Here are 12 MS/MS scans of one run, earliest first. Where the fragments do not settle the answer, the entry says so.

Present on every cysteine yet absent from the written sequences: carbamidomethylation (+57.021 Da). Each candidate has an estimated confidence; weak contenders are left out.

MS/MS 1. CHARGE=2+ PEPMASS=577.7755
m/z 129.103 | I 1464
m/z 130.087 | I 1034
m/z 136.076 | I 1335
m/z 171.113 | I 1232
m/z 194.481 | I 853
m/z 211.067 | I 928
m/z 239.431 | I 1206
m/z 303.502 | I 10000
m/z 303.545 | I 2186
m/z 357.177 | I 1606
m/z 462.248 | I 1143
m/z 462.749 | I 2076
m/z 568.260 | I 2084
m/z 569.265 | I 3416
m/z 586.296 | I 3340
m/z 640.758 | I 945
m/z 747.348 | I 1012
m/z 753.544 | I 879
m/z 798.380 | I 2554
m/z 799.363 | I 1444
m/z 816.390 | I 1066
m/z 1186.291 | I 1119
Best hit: no confident match

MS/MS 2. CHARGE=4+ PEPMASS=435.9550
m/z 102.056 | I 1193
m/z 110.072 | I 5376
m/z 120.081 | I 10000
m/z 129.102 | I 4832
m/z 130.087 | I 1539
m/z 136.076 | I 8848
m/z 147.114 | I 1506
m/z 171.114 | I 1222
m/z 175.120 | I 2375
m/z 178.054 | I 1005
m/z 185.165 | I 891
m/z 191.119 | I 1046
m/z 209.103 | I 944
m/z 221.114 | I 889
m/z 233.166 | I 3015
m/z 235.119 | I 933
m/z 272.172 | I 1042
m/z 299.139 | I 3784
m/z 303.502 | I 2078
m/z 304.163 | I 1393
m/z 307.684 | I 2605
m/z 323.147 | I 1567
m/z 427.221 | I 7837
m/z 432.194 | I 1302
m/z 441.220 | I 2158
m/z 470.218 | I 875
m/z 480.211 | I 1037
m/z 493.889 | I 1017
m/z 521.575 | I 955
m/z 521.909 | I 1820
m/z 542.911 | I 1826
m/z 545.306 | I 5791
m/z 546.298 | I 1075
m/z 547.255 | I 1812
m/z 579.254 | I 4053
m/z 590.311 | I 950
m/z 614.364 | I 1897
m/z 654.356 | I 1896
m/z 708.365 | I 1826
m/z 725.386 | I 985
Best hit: LFNAHPTGEM(+15.99)NAHER with an M+1 precursor
Estimated confidence: 0.95
Labelled peaks: 120.081: imm(F), 110.072: imm(H), 579.254: y10^2, 233.166: a2, 175.120: y1, 441.220: y3, 542.911: y14^3, 547.255: y10-CH4SO^2, 323.147: internal NAH, 304.163: y2, 432.194: y11^3, 102.056: imm(E), 480.211: y8^2, 493.889: y13^3, 221.114: y3^2, 470.218: internal FNAH

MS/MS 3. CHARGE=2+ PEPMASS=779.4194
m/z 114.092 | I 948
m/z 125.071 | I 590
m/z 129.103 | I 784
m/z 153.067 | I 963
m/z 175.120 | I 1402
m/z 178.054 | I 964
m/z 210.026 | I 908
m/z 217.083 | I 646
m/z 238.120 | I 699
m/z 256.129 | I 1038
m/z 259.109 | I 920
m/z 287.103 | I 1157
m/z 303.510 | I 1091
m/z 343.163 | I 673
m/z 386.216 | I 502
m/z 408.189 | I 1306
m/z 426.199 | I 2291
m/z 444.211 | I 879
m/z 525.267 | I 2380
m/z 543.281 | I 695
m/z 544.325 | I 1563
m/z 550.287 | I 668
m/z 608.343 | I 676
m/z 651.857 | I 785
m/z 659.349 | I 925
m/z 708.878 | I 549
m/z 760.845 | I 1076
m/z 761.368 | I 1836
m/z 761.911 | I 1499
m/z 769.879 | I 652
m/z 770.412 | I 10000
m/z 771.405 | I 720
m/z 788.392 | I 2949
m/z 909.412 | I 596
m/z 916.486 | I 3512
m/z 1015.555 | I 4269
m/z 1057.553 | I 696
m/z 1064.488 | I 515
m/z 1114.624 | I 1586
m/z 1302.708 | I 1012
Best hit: (+42.01)-VNSTVVKEDNAAIR
Estimated confidence: 0.90
Labelled peaks: 770.412: p-H2O^2, 1015.555: y9, 916.486: y8, 788.392: y7, 525.267: b5-H2O, 426.199: b4-H2O, 1114.624: y10, 544.325: y5, 175.120: y1, 256.129: b2, 1302.708: y12, 114.092: a1, 659.349: y6, 444.211: b4, 651.857: y12^2, 238.120: b2-H2O, 543.281: b5, 608.343: y11^2, 343.163: b3, 708.878: y13^2

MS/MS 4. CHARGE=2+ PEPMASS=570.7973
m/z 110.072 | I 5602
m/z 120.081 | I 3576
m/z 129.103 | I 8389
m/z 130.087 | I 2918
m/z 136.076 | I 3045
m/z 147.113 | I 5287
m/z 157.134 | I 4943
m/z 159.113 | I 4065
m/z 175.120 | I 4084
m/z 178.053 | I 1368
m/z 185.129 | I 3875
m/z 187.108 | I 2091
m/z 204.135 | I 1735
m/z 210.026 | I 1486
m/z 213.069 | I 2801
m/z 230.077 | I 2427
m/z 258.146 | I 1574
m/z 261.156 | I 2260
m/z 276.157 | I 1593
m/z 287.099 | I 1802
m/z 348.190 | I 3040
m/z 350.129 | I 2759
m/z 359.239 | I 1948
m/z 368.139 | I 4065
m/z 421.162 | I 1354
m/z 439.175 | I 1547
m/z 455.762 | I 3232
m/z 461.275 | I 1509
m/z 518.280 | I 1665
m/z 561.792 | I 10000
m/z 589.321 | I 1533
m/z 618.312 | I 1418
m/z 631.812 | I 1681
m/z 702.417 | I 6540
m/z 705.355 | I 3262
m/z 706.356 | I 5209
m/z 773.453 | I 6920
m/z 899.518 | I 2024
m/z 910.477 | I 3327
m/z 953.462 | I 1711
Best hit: (+42.01)-MGHAGAIISGGK
Estimated confidence: 0.80
Other contenders: anything else (prob. 0.20)
Labelled peaks: 561.792: p-H2O^2, 129.103: y1-H2O, 773.453: y9, 702.417: y8, 110.072: imm(H), 147.113: y1, 157.134: internal AI-CO, 368.139: b3, 185.129: internal AI, 455.762: y10^2, 348.190: y4, 130.087: y1-NH3, 213.069: b2-H2O, 350.129: b3-H2O, 261.156: y3, 187.108: y2-NH3, 204.135: y2, 258.146: internal ISG, 439.175: b4, 461.275: y5, 421.162: b4-H2O

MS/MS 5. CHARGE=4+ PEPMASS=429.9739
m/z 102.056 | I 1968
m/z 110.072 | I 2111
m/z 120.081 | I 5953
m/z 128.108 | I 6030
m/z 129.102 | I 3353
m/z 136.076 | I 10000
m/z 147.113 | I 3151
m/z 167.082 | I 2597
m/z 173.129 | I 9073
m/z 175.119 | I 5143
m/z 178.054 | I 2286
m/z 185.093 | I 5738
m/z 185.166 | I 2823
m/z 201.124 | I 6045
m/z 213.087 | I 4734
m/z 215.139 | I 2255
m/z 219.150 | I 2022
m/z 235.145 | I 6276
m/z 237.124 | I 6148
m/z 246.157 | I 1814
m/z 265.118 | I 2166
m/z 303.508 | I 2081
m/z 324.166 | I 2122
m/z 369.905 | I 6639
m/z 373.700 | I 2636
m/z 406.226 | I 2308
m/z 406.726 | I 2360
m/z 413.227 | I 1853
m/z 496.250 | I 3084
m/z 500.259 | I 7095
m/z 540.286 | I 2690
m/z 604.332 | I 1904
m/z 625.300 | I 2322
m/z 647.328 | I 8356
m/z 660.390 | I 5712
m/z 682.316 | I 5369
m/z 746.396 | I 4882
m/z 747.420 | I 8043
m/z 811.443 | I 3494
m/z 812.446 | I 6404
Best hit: ELRDD(+14.02)GASIVFSTHR
Estimated confidence: 0.15
Other contenders: ELRD(+14.02)DGASIVFSTHR (prob. 0.10); E(+14.02)LRDDGASIVFSTHR (prob. 0.05); anything else (prob. 0.70)
Localization is not certain.
Labelled peaks for the leading candidate: 647.328: y5, 500.259: y4, 120.081: imm(F), 682.316: b6-H2O, 175.119: y1, 746.396: y6, 496.250: b4-H2O, 373.700: y6^2, 625.300: b5-H2O, 215.139: a2, 324.166: y5^2, 110.072: imm(H), 102.056: a1, 413.227: y3

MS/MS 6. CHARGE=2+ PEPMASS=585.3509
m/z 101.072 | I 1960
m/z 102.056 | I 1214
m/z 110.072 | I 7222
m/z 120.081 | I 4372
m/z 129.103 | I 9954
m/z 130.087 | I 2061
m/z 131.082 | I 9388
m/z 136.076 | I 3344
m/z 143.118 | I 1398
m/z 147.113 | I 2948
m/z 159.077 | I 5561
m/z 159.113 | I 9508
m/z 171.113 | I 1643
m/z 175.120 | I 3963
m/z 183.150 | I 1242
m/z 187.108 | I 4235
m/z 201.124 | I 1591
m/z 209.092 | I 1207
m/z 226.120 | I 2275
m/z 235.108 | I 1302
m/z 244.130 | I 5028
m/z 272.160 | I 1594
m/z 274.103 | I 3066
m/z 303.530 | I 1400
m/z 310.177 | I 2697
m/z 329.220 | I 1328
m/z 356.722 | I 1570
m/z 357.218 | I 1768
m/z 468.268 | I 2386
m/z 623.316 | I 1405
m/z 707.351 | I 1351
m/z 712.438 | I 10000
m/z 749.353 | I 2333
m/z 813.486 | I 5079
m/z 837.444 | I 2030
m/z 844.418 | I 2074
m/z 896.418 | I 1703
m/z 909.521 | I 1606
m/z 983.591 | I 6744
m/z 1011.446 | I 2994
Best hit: no peptide assigned

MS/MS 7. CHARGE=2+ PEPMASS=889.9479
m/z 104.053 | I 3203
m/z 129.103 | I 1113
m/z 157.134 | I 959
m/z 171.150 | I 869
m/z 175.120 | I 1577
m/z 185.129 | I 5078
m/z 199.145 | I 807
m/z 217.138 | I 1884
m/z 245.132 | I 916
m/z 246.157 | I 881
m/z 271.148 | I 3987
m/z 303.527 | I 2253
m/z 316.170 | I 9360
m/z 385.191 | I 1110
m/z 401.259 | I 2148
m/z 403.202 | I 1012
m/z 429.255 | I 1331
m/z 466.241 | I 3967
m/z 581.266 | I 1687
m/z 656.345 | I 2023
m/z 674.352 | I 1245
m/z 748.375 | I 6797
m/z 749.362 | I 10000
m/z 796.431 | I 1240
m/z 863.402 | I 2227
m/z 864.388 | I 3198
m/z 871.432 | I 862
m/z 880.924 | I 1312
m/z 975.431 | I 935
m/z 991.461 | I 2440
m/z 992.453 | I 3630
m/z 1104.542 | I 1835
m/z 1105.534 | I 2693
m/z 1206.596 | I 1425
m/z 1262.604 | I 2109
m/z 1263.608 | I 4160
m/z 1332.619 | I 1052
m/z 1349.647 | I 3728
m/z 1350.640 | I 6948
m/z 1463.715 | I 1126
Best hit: IAMISGTLQDPAN(+0.98)GYAR
Estimated confidence: 0.98
Labelled peaks: 749.362: y7, 316.170: b3, 1350.640: y13, 185.129: b2, 1263.608: y12, 466.241: y4, 992.453: y9, 104.053: imm(M), 864.388: y8, 1105.534: y10, 401.259: a4, 656.345: b7-H2O, 217.138: internal MI-CO, 581.266: y5, 175.120: y1, 1206.596: y11, 429.255: b4, 674.352: b7, 1463.715: y14, 1332.619: y13-H2O, 403.202: internal AMIS, 157.134: a2, 975.431: y9-NH3, 245.132: internal MI, 246.157: y2

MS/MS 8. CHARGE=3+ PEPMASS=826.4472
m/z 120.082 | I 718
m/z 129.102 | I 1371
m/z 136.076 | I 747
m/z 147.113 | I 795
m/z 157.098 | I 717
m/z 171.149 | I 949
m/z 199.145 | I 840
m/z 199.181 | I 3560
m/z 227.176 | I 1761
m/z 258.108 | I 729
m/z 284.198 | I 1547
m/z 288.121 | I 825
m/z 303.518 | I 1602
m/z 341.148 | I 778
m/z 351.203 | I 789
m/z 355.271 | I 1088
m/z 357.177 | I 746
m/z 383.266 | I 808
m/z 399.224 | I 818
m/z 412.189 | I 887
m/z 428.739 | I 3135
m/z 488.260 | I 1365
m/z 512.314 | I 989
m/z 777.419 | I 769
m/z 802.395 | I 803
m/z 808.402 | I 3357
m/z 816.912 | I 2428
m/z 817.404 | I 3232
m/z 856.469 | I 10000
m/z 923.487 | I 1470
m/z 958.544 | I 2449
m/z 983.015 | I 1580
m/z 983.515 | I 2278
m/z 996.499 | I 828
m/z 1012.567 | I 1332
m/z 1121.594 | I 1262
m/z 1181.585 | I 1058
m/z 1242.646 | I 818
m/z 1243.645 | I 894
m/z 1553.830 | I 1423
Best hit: LIGVEPDQAPTLTEGVPGVIHGFK with an M+3 precursor
Estimated confidence: 0.70
Other contenders: LIGVEPDQ(+0.98)APTLTEGVPGVIHGFK with an M+2 precursor (prob. 0.20)
The extra dalton could be deamidation or an isotope peak.
Labelled peaks for the leading candidate: 199.181: a2, 227.176: b2, 284.198: b3, 923.487: b9, 129.102: y1-H2O, 488.260: y4, 1121.594: b11, 355.271: a4, 512.314: b5, 288.121: internal TEG, 399.224: internal IGVE, 383.266: b4, 147.113: y1, 351.203: y3, 341.148: internal PDQ, 120.082: imm(F)

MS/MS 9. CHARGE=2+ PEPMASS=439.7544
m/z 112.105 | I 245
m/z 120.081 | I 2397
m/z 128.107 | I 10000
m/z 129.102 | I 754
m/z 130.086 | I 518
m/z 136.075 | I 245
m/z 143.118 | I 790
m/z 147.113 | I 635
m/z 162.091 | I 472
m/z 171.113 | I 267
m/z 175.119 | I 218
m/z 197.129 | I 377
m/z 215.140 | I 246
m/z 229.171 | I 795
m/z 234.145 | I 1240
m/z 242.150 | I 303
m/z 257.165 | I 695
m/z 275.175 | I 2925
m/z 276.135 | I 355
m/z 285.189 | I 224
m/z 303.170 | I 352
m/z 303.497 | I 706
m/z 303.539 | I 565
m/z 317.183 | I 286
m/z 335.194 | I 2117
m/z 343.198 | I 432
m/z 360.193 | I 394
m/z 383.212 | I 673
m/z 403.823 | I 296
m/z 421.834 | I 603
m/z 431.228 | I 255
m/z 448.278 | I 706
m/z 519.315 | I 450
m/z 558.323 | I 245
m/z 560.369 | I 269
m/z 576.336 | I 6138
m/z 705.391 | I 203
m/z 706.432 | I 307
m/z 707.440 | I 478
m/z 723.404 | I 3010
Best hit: (+42.01)-LFGAITSK
Estimated confidence: 0.80
Other contenders: anything else (prob. 0.20)
Labelled peaks: 128.107: a1, 576.336: y6, 723.404: y7, 275.175: a2, 120.081: imm(F), 335.194: y3, 234.145: y2, 129.102: y1-H2O, 448.278: y4, 147.113: y1, 130.086: y1-NH3, 519.315: y5, 343.198: internal GAIT, 360.193: b3, 197.129: internal IT-H2O, 276.135: internal FGA, 303.170: b2, 242.150: internal GAI, 317.183: y3-H2O, 431.228: b4, 215.140: internal IT, 558.323: y6-H2O, 705.391: y7-H2O

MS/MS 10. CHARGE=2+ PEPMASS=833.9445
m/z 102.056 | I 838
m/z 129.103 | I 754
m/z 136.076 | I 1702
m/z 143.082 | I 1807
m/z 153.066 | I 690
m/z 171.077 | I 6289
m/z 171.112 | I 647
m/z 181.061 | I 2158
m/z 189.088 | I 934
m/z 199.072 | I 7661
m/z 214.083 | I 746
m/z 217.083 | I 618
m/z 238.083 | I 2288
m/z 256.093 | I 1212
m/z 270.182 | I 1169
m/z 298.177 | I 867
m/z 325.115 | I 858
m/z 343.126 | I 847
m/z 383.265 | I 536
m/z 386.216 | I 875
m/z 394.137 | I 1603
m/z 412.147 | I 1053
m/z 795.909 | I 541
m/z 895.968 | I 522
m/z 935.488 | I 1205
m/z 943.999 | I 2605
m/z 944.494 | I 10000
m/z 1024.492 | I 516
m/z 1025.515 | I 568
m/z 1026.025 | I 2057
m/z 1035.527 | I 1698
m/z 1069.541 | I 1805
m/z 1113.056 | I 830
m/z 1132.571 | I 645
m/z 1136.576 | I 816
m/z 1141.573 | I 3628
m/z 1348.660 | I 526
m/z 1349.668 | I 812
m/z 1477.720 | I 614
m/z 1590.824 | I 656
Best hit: GIVLM(+15.99)TPFYLEPNR with an M+1 precursor
Estimated confidence: 0.80
Other contenders: anything else (prob. 0.20)
Labelled peaks: 136.076: imm(Y), 1035.527: y8, 270.182: b3, 386.216: y3, 102.056: imm(E), 1136.576: y9, 1590.824: y13-H2O, 171.112: b2, 383.265: b4

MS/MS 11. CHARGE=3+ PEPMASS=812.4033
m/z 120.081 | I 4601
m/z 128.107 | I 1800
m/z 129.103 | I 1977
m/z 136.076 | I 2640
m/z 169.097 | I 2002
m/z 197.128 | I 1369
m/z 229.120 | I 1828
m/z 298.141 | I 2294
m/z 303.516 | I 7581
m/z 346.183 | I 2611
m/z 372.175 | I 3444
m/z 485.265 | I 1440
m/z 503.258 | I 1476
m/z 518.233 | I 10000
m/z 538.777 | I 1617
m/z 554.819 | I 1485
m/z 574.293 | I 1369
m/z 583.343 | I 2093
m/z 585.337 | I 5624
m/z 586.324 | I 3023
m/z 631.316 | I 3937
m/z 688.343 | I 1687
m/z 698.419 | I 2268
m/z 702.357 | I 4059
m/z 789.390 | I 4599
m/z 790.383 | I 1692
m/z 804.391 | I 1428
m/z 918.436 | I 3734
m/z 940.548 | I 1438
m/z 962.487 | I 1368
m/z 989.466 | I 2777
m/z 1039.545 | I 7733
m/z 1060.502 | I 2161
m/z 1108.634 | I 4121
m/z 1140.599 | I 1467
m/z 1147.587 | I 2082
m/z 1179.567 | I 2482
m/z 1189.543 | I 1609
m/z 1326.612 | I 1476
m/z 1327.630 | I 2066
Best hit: SKYD(+14.02)GNAAIAAAVEAAESALGDNGR
Estimated confidence: 0.65
Other contenders: SK(+14.02)YDGNAAIAAAVEAAESALGDNGR (prob. 0.20); anything else (prob. 0.15)
Localization is not certain.
Labelled peaks for the leading candidate: 518.233: y5, 789.390: y8, 702.357: y7, 631.316: y6, 918.436: y9, 989.466: y10, 136.076: imm(Y), 346.183: y3, 1060.502: y11, 1147.587: b12, 229.120: internal VE, 688.343: b14^2, 538.777: b11^2, 1189.543: y12, 503.258: b10^2, 574.293: b12^2

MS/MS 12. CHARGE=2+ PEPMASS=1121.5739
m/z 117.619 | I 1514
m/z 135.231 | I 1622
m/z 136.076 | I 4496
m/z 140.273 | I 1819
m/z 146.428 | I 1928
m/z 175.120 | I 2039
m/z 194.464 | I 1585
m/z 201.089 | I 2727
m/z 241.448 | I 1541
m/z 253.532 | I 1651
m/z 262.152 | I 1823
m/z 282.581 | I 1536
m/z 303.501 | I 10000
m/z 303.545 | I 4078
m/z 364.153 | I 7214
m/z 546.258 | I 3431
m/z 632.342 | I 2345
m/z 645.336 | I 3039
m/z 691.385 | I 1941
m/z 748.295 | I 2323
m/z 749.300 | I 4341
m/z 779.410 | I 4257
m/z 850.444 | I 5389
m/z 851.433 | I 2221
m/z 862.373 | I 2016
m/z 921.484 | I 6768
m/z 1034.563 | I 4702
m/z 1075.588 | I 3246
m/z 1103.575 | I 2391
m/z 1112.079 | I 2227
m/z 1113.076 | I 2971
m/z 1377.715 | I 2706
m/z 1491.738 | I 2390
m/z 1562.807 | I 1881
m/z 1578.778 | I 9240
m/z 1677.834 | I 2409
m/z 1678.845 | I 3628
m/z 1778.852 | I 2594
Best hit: AEYATVTNEEVLAAFQELSR with an M+1 precursor
Estimated confidence: 0.85
Other contenders: anything else (prob. 0.15)
Labelled peaks: 364.153: b3, 921.484: y8, 850.444: y7, 1034.563: y9, 136.076: imm(Y), 779.410: y6, 201.089: b2, 632.342: y5, 175.120: y1, 262.152: y2

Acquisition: The sample material stems from Cohnella sp. Sample details: strain: 56 VKM B-36720; genome: JAZDQE000000000; material: culture supernatant (secretome); extract: in-gel tryptic digest. Peptides were generated by digestion with trypsin. Spectra from Q Exactive HF, fragmentation method HCD.